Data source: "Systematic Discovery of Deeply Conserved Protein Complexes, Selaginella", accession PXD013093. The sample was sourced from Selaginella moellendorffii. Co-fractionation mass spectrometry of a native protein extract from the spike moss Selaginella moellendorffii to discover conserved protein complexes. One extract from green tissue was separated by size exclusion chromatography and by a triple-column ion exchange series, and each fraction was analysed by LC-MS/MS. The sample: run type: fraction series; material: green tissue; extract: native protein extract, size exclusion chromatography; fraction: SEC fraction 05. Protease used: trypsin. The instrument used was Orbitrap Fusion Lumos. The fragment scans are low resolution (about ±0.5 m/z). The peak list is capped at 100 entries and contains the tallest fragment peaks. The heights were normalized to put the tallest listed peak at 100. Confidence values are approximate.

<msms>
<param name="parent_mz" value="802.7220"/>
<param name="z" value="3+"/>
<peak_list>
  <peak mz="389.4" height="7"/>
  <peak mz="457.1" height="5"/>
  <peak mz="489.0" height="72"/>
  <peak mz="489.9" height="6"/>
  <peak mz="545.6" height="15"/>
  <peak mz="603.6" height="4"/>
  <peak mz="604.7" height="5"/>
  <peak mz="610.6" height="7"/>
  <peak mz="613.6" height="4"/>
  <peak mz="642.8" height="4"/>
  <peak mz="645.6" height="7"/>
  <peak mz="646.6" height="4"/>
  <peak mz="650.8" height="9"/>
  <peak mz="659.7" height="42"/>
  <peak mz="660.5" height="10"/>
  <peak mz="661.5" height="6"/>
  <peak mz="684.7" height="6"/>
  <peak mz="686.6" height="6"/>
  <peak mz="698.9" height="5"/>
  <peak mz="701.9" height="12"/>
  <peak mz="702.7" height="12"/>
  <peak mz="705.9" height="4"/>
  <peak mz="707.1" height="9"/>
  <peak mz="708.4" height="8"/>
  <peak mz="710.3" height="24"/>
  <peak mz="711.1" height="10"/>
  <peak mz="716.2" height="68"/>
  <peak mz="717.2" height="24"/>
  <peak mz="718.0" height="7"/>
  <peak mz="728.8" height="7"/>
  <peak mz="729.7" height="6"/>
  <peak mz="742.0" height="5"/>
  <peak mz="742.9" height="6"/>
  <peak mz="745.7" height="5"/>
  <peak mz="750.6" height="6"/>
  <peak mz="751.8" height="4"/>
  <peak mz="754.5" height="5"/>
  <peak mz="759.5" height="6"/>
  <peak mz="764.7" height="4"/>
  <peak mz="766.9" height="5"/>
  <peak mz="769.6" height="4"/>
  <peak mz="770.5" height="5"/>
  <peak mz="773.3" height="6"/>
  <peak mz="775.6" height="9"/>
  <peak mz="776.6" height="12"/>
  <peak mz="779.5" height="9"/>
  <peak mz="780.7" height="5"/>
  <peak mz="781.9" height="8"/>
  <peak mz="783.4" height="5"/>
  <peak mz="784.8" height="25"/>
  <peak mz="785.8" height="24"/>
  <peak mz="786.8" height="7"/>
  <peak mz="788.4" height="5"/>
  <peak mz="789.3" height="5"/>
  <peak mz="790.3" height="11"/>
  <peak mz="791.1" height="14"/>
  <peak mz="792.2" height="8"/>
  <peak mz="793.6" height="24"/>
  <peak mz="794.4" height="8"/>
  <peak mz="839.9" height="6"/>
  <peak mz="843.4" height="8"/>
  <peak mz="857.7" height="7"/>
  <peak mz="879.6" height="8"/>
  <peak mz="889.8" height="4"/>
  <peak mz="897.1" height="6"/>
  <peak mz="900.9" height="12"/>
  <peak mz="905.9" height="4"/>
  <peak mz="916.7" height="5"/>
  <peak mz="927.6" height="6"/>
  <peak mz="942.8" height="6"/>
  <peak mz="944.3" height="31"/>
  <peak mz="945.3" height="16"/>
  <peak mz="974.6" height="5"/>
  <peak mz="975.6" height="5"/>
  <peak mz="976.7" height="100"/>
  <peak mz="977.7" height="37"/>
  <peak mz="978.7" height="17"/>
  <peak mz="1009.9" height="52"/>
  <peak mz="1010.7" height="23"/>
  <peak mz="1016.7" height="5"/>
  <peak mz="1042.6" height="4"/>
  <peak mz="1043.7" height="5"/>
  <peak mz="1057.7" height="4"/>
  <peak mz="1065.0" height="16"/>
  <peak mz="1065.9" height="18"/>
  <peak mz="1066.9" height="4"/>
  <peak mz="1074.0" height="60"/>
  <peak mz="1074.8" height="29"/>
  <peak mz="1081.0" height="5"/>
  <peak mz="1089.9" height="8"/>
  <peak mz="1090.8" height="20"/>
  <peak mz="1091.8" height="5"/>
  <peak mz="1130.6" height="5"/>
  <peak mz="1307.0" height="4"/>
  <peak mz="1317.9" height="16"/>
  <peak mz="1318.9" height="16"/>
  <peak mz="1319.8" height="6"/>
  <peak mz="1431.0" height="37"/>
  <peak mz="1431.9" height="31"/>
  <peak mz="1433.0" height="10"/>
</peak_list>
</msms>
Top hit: FLQMSDDHPFVIPEM(ox)EVSLR
Assignment confidence: very strong, 99%
Modifications: oxidation on M15 | Theoretical neutral mass: 2405.1396 Da | Precursor mass error: +1.9 ppm | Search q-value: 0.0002
Explained peaks:
y5+	603.6
y6+	750.6
y7+	879.6
y8+	976.7
y8++	489.0
y9+	1089.9
y9++	545.6
y15++	900.9
y16++	944.3
y17++	1009.9
y18++	1074.0
b3+	389.4
b8+	974.6
b11+	1317.9
b11++	659.7
b12+	1431.0
b12++	716.2
b13++	764.7
b17++	1016.7
y11-NH3+	1318.9
y13-H2O++	776.6
b11-H2O++	650.8
b12-H2O++	707.1
y8+ isotope	977.7
y11-NH3+ isotope	1319.8
b12+ isotope	1431.9